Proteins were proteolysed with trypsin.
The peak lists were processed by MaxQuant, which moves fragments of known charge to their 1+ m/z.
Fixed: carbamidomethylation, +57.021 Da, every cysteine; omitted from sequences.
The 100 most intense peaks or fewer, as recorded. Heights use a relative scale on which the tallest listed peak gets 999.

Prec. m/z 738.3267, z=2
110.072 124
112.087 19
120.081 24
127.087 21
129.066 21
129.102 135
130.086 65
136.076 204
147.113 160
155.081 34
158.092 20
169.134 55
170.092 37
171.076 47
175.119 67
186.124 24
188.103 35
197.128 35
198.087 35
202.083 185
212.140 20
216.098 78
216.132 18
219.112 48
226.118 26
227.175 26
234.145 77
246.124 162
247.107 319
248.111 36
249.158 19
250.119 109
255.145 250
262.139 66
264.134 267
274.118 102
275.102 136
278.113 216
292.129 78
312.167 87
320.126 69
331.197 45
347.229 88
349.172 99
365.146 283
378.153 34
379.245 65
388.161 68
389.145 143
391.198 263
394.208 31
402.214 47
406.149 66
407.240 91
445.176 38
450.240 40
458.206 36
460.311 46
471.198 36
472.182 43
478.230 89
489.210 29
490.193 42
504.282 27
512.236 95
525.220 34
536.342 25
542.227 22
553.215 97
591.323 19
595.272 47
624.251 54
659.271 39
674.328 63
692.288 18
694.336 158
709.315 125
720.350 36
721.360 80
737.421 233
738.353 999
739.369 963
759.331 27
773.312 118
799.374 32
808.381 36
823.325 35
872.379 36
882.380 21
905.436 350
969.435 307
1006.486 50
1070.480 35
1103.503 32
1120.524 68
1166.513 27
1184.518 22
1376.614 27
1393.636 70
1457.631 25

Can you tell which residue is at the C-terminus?
Residue: lysine (K).

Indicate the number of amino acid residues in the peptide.
It contains 12 residues.

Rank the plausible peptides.
QYNTPVNM(ox)YSDK
Probability correct: 99%

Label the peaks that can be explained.
129.102 (y1-H2O), 130.086 (y1-NH3), 136.076 (Imm-Y), 147.113 (y1), 262.139 (y2), 264.134 (a2), 274.118 (b2-H2O), 275.102 (b2-NH3), 292.129 (b2), 349.172 (y3), 378.153 (y6-H2O^2), 388.161 (b3-H2O), 389.145 (b3-NH3), 458.206 (int. PVNM(ox)), 489.210 (b4-H2O), 490.193 (b4-NH3), 512.236 (y4), 595.272 (y5-CH4SO), 659.271 (y5), 709.315 (y6-CH4SO), 773.312 (y6), 799.374 (b7-H2O), 808.381 (y7-CH4SO), 872.379 (y7), 905.436 (y8-CH4SO), 969.435 (y8), 1006.486 (y9-CH4SO), 1070.480 (y9), 1120.524 (y10-CH4SO), 1166.513 (y10-H2O), 1184.518 (y10)

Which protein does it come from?
PDZ and LIM domain protein Zasp isoform X1 (LOC118281639, A0A9R0DKB0, Spodoptera frugiperda), residues 158 to 169 (shared; other genes: 2).